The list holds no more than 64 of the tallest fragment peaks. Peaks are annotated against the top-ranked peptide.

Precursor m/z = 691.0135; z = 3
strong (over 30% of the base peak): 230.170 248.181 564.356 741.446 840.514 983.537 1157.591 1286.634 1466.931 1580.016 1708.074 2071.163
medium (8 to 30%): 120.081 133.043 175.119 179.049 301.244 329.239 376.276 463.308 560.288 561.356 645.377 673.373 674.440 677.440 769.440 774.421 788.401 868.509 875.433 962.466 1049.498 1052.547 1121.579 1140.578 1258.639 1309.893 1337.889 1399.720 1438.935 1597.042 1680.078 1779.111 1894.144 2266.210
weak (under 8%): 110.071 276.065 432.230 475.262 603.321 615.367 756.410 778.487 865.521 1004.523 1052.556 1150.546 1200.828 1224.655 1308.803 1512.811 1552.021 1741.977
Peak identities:
175.12,y1
475.26,y4
603.32,y5
788.40,y7
875.43,y8
962.47,y9
1049.50,y10
1150.55,y11
432.23,b2
560.29,b4
673.37,b5
774.42,b6
756.41,b6-18
1004.52,b8-18
645.38,a5
120.08,imm(F)
230.17,cleaved tag
Candidate: [TMT6plex]-SDAGLTFTSSSGQQTAQR
P(correct): 0.99
Not ruled out: none in contention
Formula: C82[13C]4H140N25[15N]O33; Bonds covered: 12 of 17; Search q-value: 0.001; From protein: Complement C3 (C3, P01024); Species: Homo sapiens; Specificity: one end was not made by the enzyme; Residues whose order the peaks leave open: S1-D2, A3-G4, G12-Q13, T15-Q17

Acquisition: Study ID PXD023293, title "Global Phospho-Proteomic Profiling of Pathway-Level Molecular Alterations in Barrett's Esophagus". Derived from Homo sapiens. Conditions of this sample: material: esophageal biopsy; multiplexed: Barrett's esophagus, paired adjacent normal and non-Barrett's control biopsies. Digested with trypsin. MS/MS acquired on Q Exactive HF-X. Processing: isotope clusters collapsed and converted to charge 1; other peaks left as measured.